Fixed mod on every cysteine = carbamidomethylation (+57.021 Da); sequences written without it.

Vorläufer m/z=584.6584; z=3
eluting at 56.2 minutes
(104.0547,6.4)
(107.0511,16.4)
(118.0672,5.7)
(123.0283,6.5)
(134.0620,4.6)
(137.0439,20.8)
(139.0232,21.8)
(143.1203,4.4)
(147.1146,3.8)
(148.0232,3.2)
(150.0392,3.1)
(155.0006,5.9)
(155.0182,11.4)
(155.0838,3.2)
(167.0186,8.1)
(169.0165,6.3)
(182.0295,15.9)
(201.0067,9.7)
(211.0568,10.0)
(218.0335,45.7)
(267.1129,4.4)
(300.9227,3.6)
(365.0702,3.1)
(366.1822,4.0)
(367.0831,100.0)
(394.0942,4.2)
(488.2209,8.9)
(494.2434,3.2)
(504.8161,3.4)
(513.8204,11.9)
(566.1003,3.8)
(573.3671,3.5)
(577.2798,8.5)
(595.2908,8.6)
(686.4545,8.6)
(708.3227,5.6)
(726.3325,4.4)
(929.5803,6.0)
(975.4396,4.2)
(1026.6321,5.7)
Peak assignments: {"y1": 147.1146, "y5": 573.3671, "y6": 686.4545, "y9": 929.5803, "y10": 1026.6321, "y10(2+)": 513.8204, "b2": 267.1129, "b2(2+)": 134.0620, "b3": 366.1822, "b5": 494.2434, "b6": 595.2908, "b7": 726.3325, "y10-H2O(2+)": 504.8161, "b6-H2O": 577.2798, "b7-H2O": 708.3227, "M immonium": 104.0547}
Candidate sequences:
#1 EHVGATMPGSVLDVLVK, probability 99%
Molecular formula: C77H130N20O24S | Calculated mass: 1750.9288 Da | Explained intensity: 22% | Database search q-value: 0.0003

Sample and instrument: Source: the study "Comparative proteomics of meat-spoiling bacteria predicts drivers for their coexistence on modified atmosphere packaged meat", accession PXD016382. The sample: material: bacterial cells; medium: meat simulation medium; time: exponential growth phase. Proteolysis: trypsin. The measurements used Q Exactive HF-X as the mass spectrometer and HCD for fragmentation.